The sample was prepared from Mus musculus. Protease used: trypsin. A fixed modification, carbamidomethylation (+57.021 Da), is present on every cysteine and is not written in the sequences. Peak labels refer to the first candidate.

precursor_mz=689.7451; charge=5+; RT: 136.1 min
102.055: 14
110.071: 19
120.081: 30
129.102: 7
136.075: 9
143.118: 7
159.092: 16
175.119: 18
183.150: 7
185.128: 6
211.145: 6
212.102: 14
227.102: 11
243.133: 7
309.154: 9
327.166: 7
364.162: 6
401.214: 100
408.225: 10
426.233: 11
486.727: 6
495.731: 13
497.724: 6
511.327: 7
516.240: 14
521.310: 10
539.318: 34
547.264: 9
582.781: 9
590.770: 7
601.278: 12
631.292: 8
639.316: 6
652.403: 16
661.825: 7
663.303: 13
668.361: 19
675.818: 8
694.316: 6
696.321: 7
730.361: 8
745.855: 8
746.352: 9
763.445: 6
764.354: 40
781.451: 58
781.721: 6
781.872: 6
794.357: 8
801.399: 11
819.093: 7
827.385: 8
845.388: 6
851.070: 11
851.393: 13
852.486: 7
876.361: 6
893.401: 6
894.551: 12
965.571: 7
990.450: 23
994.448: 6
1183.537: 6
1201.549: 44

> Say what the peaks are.
175.119 → y1+ +R
401.214 → y3+ +PE
516.240 → y4+ +D
663.303 → y5+ +F
764.354 → y6+ +T
893.401 → y7+ +E
990.450 → y8+ +P
495.731 → y8++
1201.549 → y10+ +PN
601.278 → y10++
694.316 → y11++ +W
794.357 → y20+++
827.385 → y21+++ +V
851.070 → y22+++ +A
211.145 → b2+ +IP
539.318 → b6+
652.403 → b7+ +L
781.451 → b8+ +E
965.571 → b10+ +IA
819.093 → b23+++
746.352 → y6-H2O+
486.727 → y8-H2O++
1183.537 → y10-H2O+
521.310 → b6-H2O+
763.445 → b8-H2O+
183.150 → a2+
511.327 → a6+
185.128 → IA internal
212.102 → PN internal
227.102 → PE internal
243.133 → LE internal
309.154 → PNP internal
327.166 → PAGT internal
364.162 → PEH internal
426.233 → PAGTV internal
102.055 → immonium E
110.071 → immonium H
120.081 → immonium F
159.092 → immonium W

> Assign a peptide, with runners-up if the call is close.
* IPAGTVLEIAVGALHHDPEHWPNPETFDPER (prob. 99%)

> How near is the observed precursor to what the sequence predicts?
From the calculated m/z, 689.7452, an error of -0.2 ppm follows.

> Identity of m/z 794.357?
The signal at m/z 794.357 is annotated y20+++: the last 20 residues (GALHHDPEHWPNPETFDPER), charge 3+.

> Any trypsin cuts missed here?
No missed sites.

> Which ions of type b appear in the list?
b2, b6, b7, b8, b10 and b23.